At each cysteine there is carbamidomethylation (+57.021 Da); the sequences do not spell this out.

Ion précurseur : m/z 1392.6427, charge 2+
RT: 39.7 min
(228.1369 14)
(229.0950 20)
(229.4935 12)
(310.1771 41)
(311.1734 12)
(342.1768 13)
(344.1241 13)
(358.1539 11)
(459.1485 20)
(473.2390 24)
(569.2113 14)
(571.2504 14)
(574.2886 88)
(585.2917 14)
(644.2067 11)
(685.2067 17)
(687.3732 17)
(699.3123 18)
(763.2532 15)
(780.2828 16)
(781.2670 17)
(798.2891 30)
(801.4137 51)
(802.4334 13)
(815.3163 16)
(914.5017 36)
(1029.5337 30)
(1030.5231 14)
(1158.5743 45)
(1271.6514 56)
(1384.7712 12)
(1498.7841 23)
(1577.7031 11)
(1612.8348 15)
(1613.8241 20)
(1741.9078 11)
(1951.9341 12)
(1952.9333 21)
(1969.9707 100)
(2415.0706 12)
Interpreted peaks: 228.1369 -> b2, 229.0950 -> internal NN, 310.1771 -> y2, 342.1768 -> b3, 344.1241 -> internal NND, 459.1485 -> internal NNDD, 473.2390 -> y3, 571.2504 -> b5, 574.2886 -> y4, 687.3732 -> y5, 699.3123 -> internal PMENNL, 798.2891 -> b7-NH3, 801.4137 -> y6, 815.3163 -> b7, 914.5017 -> y7, 1029.5337 -> y8, 1158.5743 -> y9, 1271.6514 -> y10, 1498.7841 -> y12, 1612.8348 -> y13, 1951.9341 -> y16-H2O, 1952.9333 -> y16-NH3, 1969.9707 -> y16
Match: LNNNDDEPMENNLLEDINITYYK
How sure: very high
Modified residues: none
Chemical formula: C119H182N30O45S
Monoisotopic mass: 2783.2596 Da
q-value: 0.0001
Measured neutral mass: 2783.271 Da
Residues the ladder does not order: L1-N2, N4-D5, D6-E7, P8-E10, N12-L13, Y22-K23

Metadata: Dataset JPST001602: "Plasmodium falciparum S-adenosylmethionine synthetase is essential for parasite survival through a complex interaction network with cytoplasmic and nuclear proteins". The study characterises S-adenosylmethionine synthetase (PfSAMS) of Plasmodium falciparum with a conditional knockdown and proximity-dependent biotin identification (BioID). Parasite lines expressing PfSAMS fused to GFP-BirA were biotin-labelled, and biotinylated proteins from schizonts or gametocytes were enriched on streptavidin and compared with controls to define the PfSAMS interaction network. Sample details: organism: Plasmodium falciparum; strain: NF54; extract: streptavidin pull-down of biotinylated proteins; method: nanoLC-MS/MS Orbitrap Exploris 480 DDA positive mode. The peptides come from proteins digested with trypsin. Fragmentation used: HCD.